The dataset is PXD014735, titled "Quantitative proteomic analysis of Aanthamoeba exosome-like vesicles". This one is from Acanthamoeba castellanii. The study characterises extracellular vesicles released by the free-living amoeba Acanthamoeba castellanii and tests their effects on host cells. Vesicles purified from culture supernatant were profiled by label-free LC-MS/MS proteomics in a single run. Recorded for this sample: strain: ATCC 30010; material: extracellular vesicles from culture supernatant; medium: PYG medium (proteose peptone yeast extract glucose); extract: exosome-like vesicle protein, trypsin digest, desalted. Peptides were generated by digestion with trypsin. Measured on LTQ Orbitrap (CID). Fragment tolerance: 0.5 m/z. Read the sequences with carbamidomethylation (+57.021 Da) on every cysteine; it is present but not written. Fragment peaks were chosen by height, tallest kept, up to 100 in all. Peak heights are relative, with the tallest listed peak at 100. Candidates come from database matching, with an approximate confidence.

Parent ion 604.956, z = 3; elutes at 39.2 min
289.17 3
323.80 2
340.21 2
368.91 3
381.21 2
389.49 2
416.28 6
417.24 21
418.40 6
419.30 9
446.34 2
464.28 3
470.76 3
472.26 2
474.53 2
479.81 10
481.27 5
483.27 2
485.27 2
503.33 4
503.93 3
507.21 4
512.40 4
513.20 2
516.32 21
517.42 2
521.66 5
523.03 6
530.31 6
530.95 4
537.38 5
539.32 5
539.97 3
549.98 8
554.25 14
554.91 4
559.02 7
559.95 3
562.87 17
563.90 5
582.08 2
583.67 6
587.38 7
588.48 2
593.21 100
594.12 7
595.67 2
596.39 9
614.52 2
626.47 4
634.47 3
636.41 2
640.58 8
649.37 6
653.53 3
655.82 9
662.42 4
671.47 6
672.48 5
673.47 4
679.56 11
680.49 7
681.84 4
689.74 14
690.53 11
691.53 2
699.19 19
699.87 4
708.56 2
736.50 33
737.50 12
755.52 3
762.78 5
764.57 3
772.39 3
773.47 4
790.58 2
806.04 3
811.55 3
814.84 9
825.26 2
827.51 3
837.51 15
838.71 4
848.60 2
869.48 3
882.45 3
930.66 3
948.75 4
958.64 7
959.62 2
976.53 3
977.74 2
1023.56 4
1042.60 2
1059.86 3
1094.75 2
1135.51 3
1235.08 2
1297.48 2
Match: ANTESSVTWTGYVQNR
Estimated confidence: 0.99
Elemental formula: C77H117N23O28 | Calculated mass: 1811.8438 Da | Share of listed intensity explained: 38% | Bond coverage: 11 of 15 | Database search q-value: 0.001 | Observed mass: 1811.846 Da | Specificity: one end was not made by the enzyme | Residues whose order the peaks leave open: A1-N2, T3-E4, S6-V7, N15-R16
Labelled peaks: y2 289.17, y3 417.24, y4 516.32, y5 679.56, y6 736.50, y7 837.51, y7++ 419.30, y8 1023.56, y8++ 512.40, y9++ 562.87, y11++ 655.82, y14++ 814.84, b4 416.28, b5 503.33, b9 976.53, b13++ 699.19, b9-H2O++ 479.81, b12-H2O++ 640.58, y9-H2O++ or y9-NH3++ 554.25, y3 iso1 418.40, y4 iso1 517.42, y6 iso1 737.50